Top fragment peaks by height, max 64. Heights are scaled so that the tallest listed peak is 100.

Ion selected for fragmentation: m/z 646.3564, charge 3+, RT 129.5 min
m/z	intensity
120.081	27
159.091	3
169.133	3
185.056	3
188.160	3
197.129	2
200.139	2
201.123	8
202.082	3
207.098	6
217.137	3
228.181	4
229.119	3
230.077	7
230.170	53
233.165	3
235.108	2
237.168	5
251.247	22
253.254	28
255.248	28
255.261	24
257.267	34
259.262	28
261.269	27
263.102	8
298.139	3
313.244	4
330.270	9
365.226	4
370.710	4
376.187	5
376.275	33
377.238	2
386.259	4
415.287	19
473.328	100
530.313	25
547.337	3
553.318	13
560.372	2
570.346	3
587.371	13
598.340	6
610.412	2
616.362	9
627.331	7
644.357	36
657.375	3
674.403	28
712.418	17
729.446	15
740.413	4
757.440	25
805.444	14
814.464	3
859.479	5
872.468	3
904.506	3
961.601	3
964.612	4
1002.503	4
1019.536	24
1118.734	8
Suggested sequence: GK[TMT6plex]DNLFDLMSNPK[TMT6plex]
Match confidence: 0.99
Calculated monoisotopic mass: 1936.0494 Da | Intensity explained: 60% | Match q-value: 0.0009 | Protein match: Vitellogenin (MGAL_10B083961, A0A8B6F3S5)
Fragment annotation:
120.081	27	F immonium
159.091	3	unassigned
169.133	3	unassigned
185.056	3	unassigned
188.160	3	unassigned
197.129	2	unassigned
200.139	2	unassigned
201.123	8	internal-DL-CO
202.082	3	internal-SN
207.098	6	unassigned
217.137	3	unassigned
228.181	4	unassigned
229.119	3	internal-DL
230.077	7	internal-DN
230.170	53	cleaved tag
233.165	3	unassigned
235.108	2	internal-FD-CO
237.168	5	y2++
251.247	22	unassigned
253.254	28	unassigned
255.248	28	unassigned
255.261	24	unassigned
257.267	34	unassigned
259.262	28	unassigned
261.269	27	unassigned
263.102	8	internal-FD
298.139	3	unassigned
313.244	4	unassigned
330.270	9	unassigned
365.226	4	unassigned
370.710	4	b5-NH3++
376.187	5	internal-LFD
376.275	33	y1
377.238	2	unassigned
386.259	4	unassigned
415.287	19	b2
473.328	100	y2
530.313	25	b3
547.337	3	unassigned
553.318	13	unassigned
560.372	2	unassigned
570.346	3	y3-NH3
587.371	13	y3
598.340	6	unassigned
610.412	2	unassigned
616.362	9	a4
627.331	7	b4-NH3
644.357	36	b4
657.375	3	y4-NH3
674.403	28	y4
712.418	17	unassigned
729.446	15	a5
740.413	4	b5-NH3
757.440	25	b5
805.444	14	y5
814.464	3	unassigned
859.479	5	unassigned
872.468	3	unassigned
904.506	3	b6
961.601	3	unassigned
964.612	4	unassigned
1002.503	4	b7-NH3
1019.536	24	b7
1118.734	8	unassigned

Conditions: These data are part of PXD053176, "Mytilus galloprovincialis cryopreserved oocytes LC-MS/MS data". The origin of the sample is Mytilus galloprovincialis. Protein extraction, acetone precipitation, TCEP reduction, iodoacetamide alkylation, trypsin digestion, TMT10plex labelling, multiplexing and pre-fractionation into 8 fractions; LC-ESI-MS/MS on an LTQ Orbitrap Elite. The sample: material: oocytes; multiplexed conditions: seawater control, DMSO 1.5 M, ethylene glycol 1.5 M, each cryoprotectant with flash freezing or monitored slow freezing; fraction: 5. The protease here was trypsin. The instrument in this experiment was LTQ Orbitrap Elite.